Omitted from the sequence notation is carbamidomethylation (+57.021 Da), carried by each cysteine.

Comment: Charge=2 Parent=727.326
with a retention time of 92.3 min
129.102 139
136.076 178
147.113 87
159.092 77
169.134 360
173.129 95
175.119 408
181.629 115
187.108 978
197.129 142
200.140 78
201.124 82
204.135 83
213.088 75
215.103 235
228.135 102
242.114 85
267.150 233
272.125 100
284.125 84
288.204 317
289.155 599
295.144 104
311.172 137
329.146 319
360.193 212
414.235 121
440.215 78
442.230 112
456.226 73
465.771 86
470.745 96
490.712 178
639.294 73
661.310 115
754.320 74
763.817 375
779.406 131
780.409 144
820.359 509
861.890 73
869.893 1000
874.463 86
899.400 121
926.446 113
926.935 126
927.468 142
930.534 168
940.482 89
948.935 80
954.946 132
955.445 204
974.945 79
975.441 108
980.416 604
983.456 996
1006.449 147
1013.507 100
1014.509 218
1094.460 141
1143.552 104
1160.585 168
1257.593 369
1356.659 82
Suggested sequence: [+27.9949]-IFANPEDCAGFGK
Est. probability: 75%
Competing matches: something unlisted (25%)
Peaks accounted for:
129.102	y(1)-H2O
147.113	y(1)
187.108	y(2)-NH3
204.135	y(2)
289.155	b(2)
360.193	b(3)
456.226	b(4)-H2O
490.712	y(9) 2+
639.294	y(6)
754.320	y(7)
980.416	y(9)
1094.460	y(10)

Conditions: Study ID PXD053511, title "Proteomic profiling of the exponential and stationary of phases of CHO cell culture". The biological source of the sample is Cricetulus griseus. Proteins were cut into peptides with trypsin. Spectra were acquired by HCD fragmentation; the instrument was Orbitrap Eclipse.